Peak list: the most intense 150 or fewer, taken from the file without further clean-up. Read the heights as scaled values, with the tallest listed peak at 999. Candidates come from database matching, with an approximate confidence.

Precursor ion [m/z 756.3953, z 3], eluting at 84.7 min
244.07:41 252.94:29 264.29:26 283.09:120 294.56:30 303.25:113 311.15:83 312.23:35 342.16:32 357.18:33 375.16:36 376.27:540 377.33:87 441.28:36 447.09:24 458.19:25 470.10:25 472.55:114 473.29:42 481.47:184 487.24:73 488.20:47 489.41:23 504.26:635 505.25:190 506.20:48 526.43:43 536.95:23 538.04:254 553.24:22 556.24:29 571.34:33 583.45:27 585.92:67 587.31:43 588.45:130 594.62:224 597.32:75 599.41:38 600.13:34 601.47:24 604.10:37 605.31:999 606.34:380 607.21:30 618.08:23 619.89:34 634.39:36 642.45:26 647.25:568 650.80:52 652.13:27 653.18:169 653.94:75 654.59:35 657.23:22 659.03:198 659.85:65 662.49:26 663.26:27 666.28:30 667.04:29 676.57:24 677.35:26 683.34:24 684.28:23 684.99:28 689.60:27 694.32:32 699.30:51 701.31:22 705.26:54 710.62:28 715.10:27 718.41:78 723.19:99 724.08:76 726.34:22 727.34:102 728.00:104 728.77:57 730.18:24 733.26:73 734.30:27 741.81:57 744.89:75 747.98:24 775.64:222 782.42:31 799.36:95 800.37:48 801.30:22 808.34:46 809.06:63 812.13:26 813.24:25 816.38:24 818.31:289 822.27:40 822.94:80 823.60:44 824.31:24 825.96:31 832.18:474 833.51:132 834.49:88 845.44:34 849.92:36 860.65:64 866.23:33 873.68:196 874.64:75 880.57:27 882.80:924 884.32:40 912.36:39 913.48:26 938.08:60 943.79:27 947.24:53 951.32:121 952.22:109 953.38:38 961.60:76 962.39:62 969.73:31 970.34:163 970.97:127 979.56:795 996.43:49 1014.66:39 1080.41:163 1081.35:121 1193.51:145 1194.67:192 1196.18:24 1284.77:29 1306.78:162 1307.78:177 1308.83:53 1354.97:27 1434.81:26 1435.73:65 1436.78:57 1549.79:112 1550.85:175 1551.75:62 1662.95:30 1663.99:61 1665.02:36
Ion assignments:
376.27 → y1 +K[TMT6plex]
504.26 → y2 +Q
605.31 → y3 +T
303.25 → y3^2
718.41 → y4 +I
833.51 → y5 +D
961.60 → y6 +Q
481.47 → y6^2
538.04 → y7^2 +I
594.62 → y8^2 +L
659.03 → y9^2 +E
311.15 → b2 +FY
822.27 → b7
951.32 → b8 +E
1080.41 → b9 +E
1193.51 → b10 +L
1549.79 → b13 +IQD
775.64 → b13^2
832.18 → b14^2 +I
882.80 → b15^2 +T
487.24 → y2-NH3
587.31 → y3-H2O
733.26 → b6-H2O
873.68 → b15-H2O^2
283.09 → a2
377.33 → y1 iso1
505.25 → y2 iso1
606.34 → y3 iso1
734.30 → b6-H2O iso1
834.49 → y5 iso1
1081.35 → b9 iso1
Interpretation: FYPEDVAEELIQDITQK[TMT6plex]
Confidence: confident, 99%
Close rivals: nothing close
PTMs: a TMT 6/10/11-plex tag on K17
Formula: C100[13C]4H160N21[15N]O34
Precursor mass error: +3.0 ppm
Explained intensity: 49%
Backbone bonds with an ion: 11 of 16
Protein match: Ezrin (EZR, P15311)
Protein's organism: Homo sapiens
Neutral mass: 2266.164 Da
Residues whose order the peaks leave open: F1-Y2, P3-A7

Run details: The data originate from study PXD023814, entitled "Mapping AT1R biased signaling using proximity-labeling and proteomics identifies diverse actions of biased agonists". Sampled organism(s): Homo sapiens. Recorded for this sample: material: cells (streptavidin-enriched proximity-labeled proteins); genotype: doxycycline-inducible AT1R-APEX overexpression; extract: biotin-streptavidin enrichment; method: TMT multiplexed labeling, Orbitrap. Digestion protease: trypsin. Fragmented by CID. Low-resolution MS/MS; allow 0.5 m/z on fragment masses.